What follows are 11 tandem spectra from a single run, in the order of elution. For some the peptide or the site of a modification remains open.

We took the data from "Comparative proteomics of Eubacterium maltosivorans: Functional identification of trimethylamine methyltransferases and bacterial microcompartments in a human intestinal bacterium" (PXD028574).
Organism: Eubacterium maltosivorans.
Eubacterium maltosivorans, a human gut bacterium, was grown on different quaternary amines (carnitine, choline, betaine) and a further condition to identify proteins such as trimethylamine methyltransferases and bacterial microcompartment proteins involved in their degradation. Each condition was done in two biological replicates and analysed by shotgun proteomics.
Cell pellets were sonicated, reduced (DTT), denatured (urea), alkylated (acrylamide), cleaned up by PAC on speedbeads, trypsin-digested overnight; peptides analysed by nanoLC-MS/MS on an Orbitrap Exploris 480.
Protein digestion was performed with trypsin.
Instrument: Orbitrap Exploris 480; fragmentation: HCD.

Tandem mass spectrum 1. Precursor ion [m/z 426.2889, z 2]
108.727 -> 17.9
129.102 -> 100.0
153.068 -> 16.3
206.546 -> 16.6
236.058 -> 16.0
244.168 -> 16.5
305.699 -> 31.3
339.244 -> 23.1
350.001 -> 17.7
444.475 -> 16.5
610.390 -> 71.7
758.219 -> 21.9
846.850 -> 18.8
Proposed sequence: KLPIGVPK
Confidence in the match: good
Modifications: none
Chemical formula: C41H74N10O9
Error: -0.9 ppm
Order not fixed by the main ion series: K1-L2, I4-V6, P7-K8
Assignments:
108.727 -> 17.9 "?"
129.102 -> 100.0 "y1-H2O"
153.068 -> 16.3 "?"
206.546 -> 16.6 "?"
236.058 -> 16.0 "?"
244.168 -> 16.5 "y2"
305.699 -> 31.3 "y6^2+"
339.244 -> 23.1 "b3"
350.001 -> 17.7 "?"
444.475 -> 16.5 "?"
610.390 -> 71.7 "y6"
758.219 -> 21.9 "?"
846.850 -> 18.8 "?"

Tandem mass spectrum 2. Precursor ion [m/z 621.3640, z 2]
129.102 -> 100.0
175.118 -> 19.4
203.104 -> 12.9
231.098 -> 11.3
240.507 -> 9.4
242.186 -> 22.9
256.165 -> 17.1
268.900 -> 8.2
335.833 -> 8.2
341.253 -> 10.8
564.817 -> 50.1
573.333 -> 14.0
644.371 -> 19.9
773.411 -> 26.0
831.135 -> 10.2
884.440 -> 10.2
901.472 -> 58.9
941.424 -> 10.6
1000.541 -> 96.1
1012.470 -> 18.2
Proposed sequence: IKVQEAGLIDR
Confidence in the match: firm
Modifications: none
Chemical formula: C54H96N16O17
Error: -0.4 ppm
Order not fixed by the main ion series: G7-D10
Assignments:
129.102 -> 100.0 "?"
175.118 -> 19.4 "y1"
203.104 -> 12.9 "?"
231.098 -> 11.3 "?"
240.507 -> 9.4 "?"
242.186 -> 22.9 "b2"
256.165 -> 17.1 "?"
268.900 -> 8.2 "?"
335.833 -> 8.2 "?"
341.253 -> 10.8 "b3"
564.817 -> 50.1 "y10^2+"
573.333 -> 14.0 "y5"
644.371 -> 19.9 "y6"
773.411 -> 26.0 "y7"
831.135 -> 10.2 "?"
884.440 -> 10.2 "y8-NH3"
901.472 -> 58.9 "y8"
941.424 -> 10.6 "?"
1000.541 -> 96.1 "y9"
1012.470 -> 18.2 "?"

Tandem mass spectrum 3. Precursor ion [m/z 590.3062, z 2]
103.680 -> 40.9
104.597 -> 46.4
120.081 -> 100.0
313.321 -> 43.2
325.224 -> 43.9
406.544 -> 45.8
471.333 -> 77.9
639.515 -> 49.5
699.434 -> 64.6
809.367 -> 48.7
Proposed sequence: SDFMEVPVKK
Confidence in the match: tentative
Assignments:
103.680 -> 40.9 "?"
104.597 -> 46.4 "?"
120.081 -> 100.0 "immonium F"
313.321 -> 43.2 "?"
325.224 -> 43.9 "internal PVK"
406.544 -> 45.8 "?"
471.333 -> 77.9 "y4"
639.515 -> 49.5 "?"
699.434 -> 64.6 "y6"
809.367 -> 48.7 "?"

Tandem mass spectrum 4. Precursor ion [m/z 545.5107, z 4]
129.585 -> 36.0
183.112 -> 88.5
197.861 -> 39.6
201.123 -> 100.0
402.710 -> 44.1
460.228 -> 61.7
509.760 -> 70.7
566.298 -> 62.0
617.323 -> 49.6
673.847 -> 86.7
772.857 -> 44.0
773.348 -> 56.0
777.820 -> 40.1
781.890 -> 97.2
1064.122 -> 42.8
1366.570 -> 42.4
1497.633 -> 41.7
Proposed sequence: EVGCDLSENTIVDEKDEKR
Confidence in the match: good
Modifications: none
Chemical formula: C88H147N25O37S
Error: +1.2 ppm
Order not fixed by the main ion series: E1-L6, S7-E8, N9-T10, E14-R19
Assignments:
129.585 -> 36.0 "?"
183.112 -> 88.5 "?"
197.861 -> 39.6 "?"
201.123 -> 100.0 "a2"
402.710 -> 44.1 "y6^2+"
460.228 -> 61.7 "y7^2+"
509.760 -> 70.7 "y8^2+"
566.298 -> 62.0 "y9^2+"
617.323 -> 49.6 "?"
673.847 -> 86.7 "y11^2+"
772.857 -> 44.0 "?"
773.348 -> 56.0 "?"
777.820 -> 40.1 "?"
781.890 -> 97.2 "y13^2+"
1064.122 -> 42.8 "?"
1366.570 -> 42.4 "?"
1497.633 -> 41.7 "?"

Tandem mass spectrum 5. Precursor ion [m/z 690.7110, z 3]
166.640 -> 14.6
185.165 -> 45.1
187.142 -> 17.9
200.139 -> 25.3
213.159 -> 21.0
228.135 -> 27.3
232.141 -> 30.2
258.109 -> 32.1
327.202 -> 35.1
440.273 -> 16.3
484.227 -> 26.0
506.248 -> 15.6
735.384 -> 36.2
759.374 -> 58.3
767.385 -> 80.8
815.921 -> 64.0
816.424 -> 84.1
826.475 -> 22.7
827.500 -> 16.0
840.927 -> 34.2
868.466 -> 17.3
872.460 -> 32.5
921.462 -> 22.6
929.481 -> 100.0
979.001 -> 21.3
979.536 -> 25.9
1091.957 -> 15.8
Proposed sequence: IVNILLEEQADKASENKR
Confidence in the match: tentative
Assignments:
166.640 -> 14.6 "?"
185.165 -> 45.1 "a2"
187.142 -> 17.9 "?"
200.139 -> 25.3 "?"
213.159 -> 21.0 "b2"
228.135 -> 27.3 "?"
232.141 -> 30.2 "?"
258.109 -> 32.1 "?"
327.202 -> 35.1 "b3"
440.273 -> 16.3 "?"
484.227 -> 26.0 "?"
506.248 -> 15.6 "?"
735.384 -> 36.2 "?"
759.374 -> 58.3 "y13^2+"
767.385 -> 80.8 "?"
815.921 -> 64.0 "y14^2+"
816.424 -> 84.1 "y14^2+ isotope"
826.475 -> 22.7 "?"
827.500 -> 16.0 "?"
840.927 -> 34.2 "?"
868.466 -> 17.3 "?"
872.460 -> 32.5 "y15^2+"
921.462 -> 22.6 "?"
929.481 -> 100.0 "y16^2+"
979.001 -> 21.3 "?"
979.536 -> 25.9 "?"
1091.957 -> 15.8 "?"

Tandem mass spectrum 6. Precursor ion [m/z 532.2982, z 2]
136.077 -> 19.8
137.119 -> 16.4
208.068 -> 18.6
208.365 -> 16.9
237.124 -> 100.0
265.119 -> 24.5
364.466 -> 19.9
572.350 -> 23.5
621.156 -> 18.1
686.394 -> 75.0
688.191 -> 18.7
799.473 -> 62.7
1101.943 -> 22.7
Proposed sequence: TYINGILNR
Confidence in the match: good
Modifications: none
Chemical formula: C47H78N14O14
Error: -0.3 ppm
Order not fixed by the main ion series: T1-Y2, G5-R9
Assignments:
136.077 -> 19.8 "immonium Y"
137.119 -> 16.4 "?"
208.068 -> 18.6 "?"
208.365 -> 16.9 "?"
237.124 -> 100.0 "a2"
265.119 -> 24.5 "b2"
364.466 -> 19.9 "?"
572.350 -> 23.5 "y5"
621.156 -> 18.1 "?"
686.394 -> 75.0 "y6"
688.191 -> 18.7 "?"
799.473 -> 62.7 "y7"
1101.943 -> 22.7 "?"

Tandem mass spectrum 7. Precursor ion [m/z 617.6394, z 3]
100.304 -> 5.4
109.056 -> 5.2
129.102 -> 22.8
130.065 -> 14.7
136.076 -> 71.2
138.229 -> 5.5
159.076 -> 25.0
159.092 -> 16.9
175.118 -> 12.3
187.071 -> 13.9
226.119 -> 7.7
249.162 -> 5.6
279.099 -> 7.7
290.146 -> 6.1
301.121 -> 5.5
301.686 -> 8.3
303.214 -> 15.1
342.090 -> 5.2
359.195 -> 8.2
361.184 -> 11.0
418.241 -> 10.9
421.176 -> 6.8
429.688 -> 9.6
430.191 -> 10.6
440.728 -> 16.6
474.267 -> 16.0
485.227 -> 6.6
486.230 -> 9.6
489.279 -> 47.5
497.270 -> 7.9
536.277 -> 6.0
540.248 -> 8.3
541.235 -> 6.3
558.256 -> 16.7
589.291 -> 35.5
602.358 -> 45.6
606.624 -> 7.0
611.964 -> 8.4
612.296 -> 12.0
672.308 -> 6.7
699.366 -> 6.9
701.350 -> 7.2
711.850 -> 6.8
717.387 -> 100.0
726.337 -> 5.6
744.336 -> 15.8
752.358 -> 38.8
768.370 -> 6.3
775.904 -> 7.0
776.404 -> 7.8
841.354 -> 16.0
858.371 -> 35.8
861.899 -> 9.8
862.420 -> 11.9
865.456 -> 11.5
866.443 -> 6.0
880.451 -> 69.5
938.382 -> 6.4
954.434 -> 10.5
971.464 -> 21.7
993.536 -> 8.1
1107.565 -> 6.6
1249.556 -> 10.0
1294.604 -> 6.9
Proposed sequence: no peptide assigned

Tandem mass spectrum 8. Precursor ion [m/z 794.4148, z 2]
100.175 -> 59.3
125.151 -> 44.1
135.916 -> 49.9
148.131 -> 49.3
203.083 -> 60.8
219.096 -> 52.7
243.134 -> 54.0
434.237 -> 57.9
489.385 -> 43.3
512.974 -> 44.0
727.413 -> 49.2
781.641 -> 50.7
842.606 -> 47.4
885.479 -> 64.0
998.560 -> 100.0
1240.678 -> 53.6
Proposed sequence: AVRGETIGTIIEEAE
Confidence in the match: good
Modifications: none
Chemical formula: C67H114N18O26
Error: -0.1 ppm
Order not fixed by the main ion series: A1-I7, G8-T9, I11-E12, A14-E15
Assignments:
100.175 -> 59.3 "?"
125.151 -> 44.1 "?"
135.916 -> 49.9 "?"
148.131 -> 49.3 "?"
203.083 -> 60.8 "?"
219.096 -> 52.7 "y2"
243.134 -> 54.0 "internal IE"
434.237 -> 57.9 "b9-H2O^2+"
489.385 -> 43.3 "?"
512.974 -> 44.0 "?"
727.413 -> 49.2 "b7"
781.641 -> 50.7 "?"
842.606 -> 47.4 "?"
885.479 -> 64.0 "b9"
998.560 -> 100.0 "b10"
1240.678 -> 53.6 "b12"

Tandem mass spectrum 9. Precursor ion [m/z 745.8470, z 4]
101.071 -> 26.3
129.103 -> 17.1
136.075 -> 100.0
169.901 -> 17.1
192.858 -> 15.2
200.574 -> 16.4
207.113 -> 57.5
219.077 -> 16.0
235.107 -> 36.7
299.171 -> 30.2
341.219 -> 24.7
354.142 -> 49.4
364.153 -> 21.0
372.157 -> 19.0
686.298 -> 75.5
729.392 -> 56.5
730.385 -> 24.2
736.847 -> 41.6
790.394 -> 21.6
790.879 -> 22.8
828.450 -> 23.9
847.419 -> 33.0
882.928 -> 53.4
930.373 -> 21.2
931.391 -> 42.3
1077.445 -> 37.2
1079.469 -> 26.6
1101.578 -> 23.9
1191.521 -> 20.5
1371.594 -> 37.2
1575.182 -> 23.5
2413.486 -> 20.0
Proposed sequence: YAEEALKYNLDGLEPMEDYEEHPPK
Confidence in the match: tentative
Assignments:
101.071 -> 26.3 "?"
129.103 -> 17.1 "y1-H2O"
136.075 -> 100.0 "immonium Y"
169.901 -> 17.1 "?"
192.858 -> 15.2 "?"
200.574 -> 16.4 "?"
207.113 -> 57.5 "a2"
219.077 -> 16.0 "?"
235.107 -> 36.7 "b2"
299.171 -> 30.2 "?"
341.219 -> 24.7 "y3"
354.142 -> 49.4 "?"
364.153 -> 21.0 "b3"
372.157 -> 19.0 "?"
686.298 -> 75.5 "y11^2+"
729.392 -> 56.5 "?"
730.385 -> 24.2 "?"
736.847 -> 41.6 "?"
790.394 -> 21.6 "?"
790.879 -> 22.8 "?"
828.450 -> 23.9 "?"
847.419 -> 33.0 "?"
882.928 -> 53.4 "?"
930.373 -> 21.2 "?"
931.391 -> 42.3 "?"
1077.445 -> 37.2 "?"
1079.469 -> 26.6 "y18-H2O^2+"
1101.578 -> 23.9 "?"
1191.521 -> 20.5 "?"
1371.594 -> 37.2 "y11"
1575.182 -> 23.5 "?"
2413.486 -> 20.0 "?"

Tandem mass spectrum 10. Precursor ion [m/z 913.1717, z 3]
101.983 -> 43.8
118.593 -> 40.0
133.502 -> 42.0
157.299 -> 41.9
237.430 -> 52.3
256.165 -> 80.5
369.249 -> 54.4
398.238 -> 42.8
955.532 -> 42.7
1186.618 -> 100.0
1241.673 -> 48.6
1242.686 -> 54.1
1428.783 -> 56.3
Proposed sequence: AAILQVEKDNKVELGDAEIQEIIAK
Confidence in the match: tentative
Assignments:
101.983 -> 43.8 "?"
118.593 -> 40.0 "?"
133.502 -> 42.0 "?"
157.299 -> 41.9 "?"
237.430 -> 52.3 "?"
256.165 -> 80.5 "b3"
369.249 -> 54.4 "b4"
398.238 -> 42.8 "?"
955.532 -> 42.7 "?"
1186.618 -> 100.0 "y11"
1241.673 -> 48.6 "y22^2+"
1242.686 -> 54.1 "?"
1428.783 -> 56.3 "?"

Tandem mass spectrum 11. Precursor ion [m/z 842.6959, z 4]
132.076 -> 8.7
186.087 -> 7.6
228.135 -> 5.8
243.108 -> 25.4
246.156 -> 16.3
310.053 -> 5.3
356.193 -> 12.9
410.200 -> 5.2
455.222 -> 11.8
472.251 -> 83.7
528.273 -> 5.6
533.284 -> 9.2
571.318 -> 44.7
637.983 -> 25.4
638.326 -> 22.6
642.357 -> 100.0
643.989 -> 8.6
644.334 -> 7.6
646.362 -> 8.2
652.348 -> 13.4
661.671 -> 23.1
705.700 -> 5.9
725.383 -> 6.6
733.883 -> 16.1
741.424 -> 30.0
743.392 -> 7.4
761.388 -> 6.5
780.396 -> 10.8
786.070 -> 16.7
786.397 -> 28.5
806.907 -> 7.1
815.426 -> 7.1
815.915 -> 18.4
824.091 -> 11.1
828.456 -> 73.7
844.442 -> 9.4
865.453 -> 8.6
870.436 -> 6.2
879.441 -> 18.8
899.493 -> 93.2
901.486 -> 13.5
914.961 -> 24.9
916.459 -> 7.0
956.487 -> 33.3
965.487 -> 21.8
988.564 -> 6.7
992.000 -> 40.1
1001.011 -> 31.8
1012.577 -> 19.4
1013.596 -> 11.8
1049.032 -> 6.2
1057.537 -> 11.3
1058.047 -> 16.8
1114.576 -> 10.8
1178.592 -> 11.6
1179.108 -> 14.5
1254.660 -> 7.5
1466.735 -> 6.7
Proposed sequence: ANPHILDKVTVDYYGAATAINQLASVAVPEAR
Confidence in the match: firm
Modifications: none
Chemical formula: C150H239N41O47
Error: -0.8 ppm
Order not fixed by the main ion series: A1-N2, P3-I5, K8-V9, T10-D12, G15-A16, P29-E30, A31-R32
Assignments:
132.076 -> 8.7 "?"
186.087 -> 7.6 "b2"
228.135 -> 5.8 "internal IN"
243.108 -> 25.4 "internal NQ"
246.156 -> 16.3 "y2"
310.053 -> 5.3 "?"
356.193 -> 12.9 "internal INQ"
410.200 -> 5.2 "?"
455.222 -> 11.8 "y4-NH3"
472.251 -> 83.7 "y4"
528.273 -> 5.6 "?"
533.284 -> 9.2 "b5"
571.318 -> 44.7 "y5"
637.983 -> 25.4 "?"
638.326 -> 22.6 "?"
642.357 -> 100.0 "y6"
643.989 -> 8.6 "b18^3+"
644.334 -> 7.6 "?"
646.362 -> 8.2 "b6"
652.348 -> 13.4 "b12^2+"
661.671 -> 23.1 "?"
705.700 -> 5.9 "?"
725.383 -> 6.6 "b13-NH3^2+"
733.883 -> 16.1 "b13^2+"
741.424 -> 30.0 "y7"
743.392 -> 7.4 "b21^3+"
761.388 -> 6.5 "b7"
780.396 -> 10.8 "?"
786.070 -> 16.7 "b22^3+"
786.397 -> 28.5 "?"
806.907 -> 7.1 "b14-NH3^2+"
815.426 -> 7.1 "b14^2+"
815.915 -> 18.4 "?"
824.091 -> 11.1 "?"
828.456 -> 73.7 "y8"
844.442 -> 9.4 "?"
865.453 -> 8.6 "?"
870.436 -> 6.2 "b16-H2O^2+"
879.441 -> 18.8 "b16^2+"
899.493 -> 93.2 "y9"
901.486 -> 13.5 "?"
914.961 -> 24.9 "b17^2+"
916.459 -> 7.0 "?"
956.487 -> 33.3 "b18-H2O^2+"
965.487 -> 21.8 "b18^2+"
988.564 -> 6.7 "b9"
992.000 -> 40.1 "b19-H2O^2+"
1001.011 -> 31.8 "b19^2+"
1012.577 -> 19.4 "y10"
1013.596 -> 11.8 "?"
1049.032 -> 6.2 "b20-NH3^2+"
1057.537 -> 11.3 "b20^2+"
1058.047 -> 16.8 "b20^2+ isotope"
1114.576 -> 10.8 "b21^2+"
1178.592 -> 11.6 "b22^2+"
1179.108 -> 14.5 "?"
1254.660 -> 7.5 "y12"
1466.735 -> 6.7 "b13"